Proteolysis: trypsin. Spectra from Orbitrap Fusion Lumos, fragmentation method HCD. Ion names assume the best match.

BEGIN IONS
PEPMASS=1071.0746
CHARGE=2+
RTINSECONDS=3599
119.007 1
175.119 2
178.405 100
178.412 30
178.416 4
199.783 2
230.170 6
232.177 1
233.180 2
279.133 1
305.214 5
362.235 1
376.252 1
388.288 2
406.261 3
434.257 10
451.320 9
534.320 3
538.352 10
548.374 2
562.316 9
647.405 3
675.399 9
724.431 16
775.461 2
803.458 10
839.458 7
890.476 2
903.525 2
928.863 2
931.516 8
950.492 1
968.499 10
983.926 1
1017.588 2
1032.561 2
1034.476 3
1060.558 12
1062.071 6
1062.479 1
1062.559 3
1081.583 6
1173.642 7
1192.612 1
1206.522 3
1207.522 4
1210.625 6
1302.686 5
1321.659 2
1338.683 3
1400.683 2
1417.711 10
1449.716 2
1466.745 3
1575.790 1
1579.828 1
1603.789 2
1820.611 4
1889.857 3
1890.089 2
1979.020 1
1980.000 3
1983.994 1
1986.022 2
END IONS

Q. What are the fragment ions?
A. y1 +K(+304.21) (451.320), y2 +S (538.352), y3 +W (724.431), y4 +D (839.458), y5 +E (968.499), y6 +I (1081.583), y7 +E (1210.625), y8 +Q (1338.683), y9 +Q (1466.745), y10 +L (1579.828), b1 +(+304.21)-E (434.257), b2 +Q (562.316), b3 +L (675.399), b4 +Q (803.458), b5 +Q (931.516), b6 +E (1060.558), b7 +I (1173.642), b8 +E (1302.686), b9 +D (1417.711), b10 +W (1603.789), y5-H2O (950.492), y7-H2O (1192.612), y8-NH3 (1321.659), y9-NH3 (1449.716), b9-NH3 (1400.683), a1 (406.261), a2 (534.320), a3 (647.405), a4 (775.461), a5 (903.525), a6 (1032.561), a10 (1575.790), p-H2O++ (1062.071), p-NH3++ (1062.559), intact tag (305.214)

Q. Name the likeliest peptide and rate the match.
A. (+304.21)-EQLQQEIEDWSK(+304.21) (prob. 99%)

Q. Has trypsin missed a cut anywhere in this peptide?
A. The peptide contains none.

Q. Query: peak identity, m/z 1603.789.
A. Ion: b10. m/z: 1603.789. Corresponds to the first 10 residues (EQLQQEIEDW), charge 1+.

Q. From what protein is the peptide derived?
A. Transport and Golgi organization protein 1 homolog (MIA3, Q5JRA6), residues 1361 to 1372.